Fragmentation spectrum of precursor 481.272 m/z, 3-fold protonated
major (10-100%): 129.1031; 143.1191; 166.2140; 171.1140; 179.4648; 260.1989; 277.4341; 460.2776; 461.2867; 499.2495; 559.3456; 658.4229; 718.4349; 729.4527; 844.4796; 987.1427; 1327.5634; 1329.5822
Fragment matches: {"559.3456": "y5+", "143.1191": "a2+", "460.2776": "y4+", "844.4796": "y8+", "260.1989": "y2+", "171.1140": "b2+", "129.1031": "y1-H2O+", "658.4229": "y6+", "729.4527": "y7+", "499.2495": "b5+"}
Best hit: GIEQAVDAVVAELK [very high]
Monoisotopic mass: 1440.7824 Da | Explained intensity: 74% | Bonds covered: 8 of 13 | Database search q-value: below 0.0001 | From protein: Chaperonin GroEL (groEL, A0A8S0XW11) | Residues: 118-131 | Protein's organism: Acididesulfobacillus acetoxydans | Order not shown by the fragments: G1-I2, E3-A5, A11-E12, L13-K14

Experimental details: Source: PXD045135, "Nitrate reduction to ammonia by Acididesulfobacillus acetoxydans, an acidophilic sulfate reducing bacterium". The origin of the sample is Acididesulfobacillus acetoxydans. Digestion: trypsin. MS2 spectra: HCD, acquired on Orbitrap Exploris 480.